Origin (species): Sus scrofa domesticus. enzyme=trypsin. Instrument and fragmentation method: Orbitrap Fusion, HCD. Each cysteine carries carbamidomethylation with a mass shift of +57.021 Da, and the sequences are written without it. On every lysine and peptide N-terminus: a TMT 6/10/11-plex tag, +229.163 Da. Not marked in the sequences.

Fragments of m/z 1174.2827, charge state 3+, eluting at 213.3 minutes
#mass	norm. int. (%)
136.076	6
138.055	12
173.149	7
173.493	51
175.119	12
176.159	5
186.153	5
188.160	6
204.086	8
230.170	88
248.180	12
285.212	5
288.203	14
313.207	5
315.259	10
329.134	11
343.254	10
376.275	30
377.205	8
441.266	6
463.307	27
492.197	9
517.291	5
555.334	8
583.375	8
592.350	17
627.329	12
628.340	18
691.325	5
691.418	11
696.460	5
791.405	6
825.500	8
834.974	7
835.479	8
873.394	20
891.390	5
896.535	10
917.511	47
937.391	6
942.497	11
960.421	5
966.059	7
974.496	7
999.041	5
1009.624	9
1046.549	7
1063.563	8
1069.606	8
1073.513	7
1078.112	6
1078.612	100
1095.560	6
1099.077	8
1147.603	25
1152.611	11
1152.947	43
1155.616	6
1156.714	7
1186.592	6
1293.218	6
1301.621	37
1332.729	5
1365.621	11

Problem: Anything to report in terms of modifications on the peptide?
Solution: Yes. Modification list: oxidation on M1.

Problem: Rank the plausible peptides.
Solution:
1. M[+15.9949]QGEMDSLLDPQKLEAITEPEVESK (high)

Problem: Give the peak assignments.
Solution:
y(1)	376.28
y(2)	463.31
y(3)	592.35
y(4)	691.42
y(6)	917.51
y(7)	1046.55
y(8)	1147.60
y(13)^2	966.06
y(15)^2	1078.61
b(1)	377.21
b(4)	691.33
b(6)	937.39
b(10)	1365.62
b(13)^2	974.50
b(15)^2	1095.56
y(15)-H2O^2	1069.61
b(2)-CH4SO	441.27
b(4)-CH4SO	627.33
b(6)-CH4SO	873.39
b(8)-CH4SO	1073.51
b(9)-CH4SO	1186.59
b(10)-CH4SO	1301.62
parent-CH4SO^3	1152.95
int PQK	583.38
int PQKL	696.46
int PQKLE	825.50
int PQKLEA	896.54
tag ion	230.17

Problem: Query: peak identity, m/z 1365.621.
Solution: At m/z 1365.621 the ion is b(10), which denotes the first 10 residues (MQGEMDSLLD), charge 1+.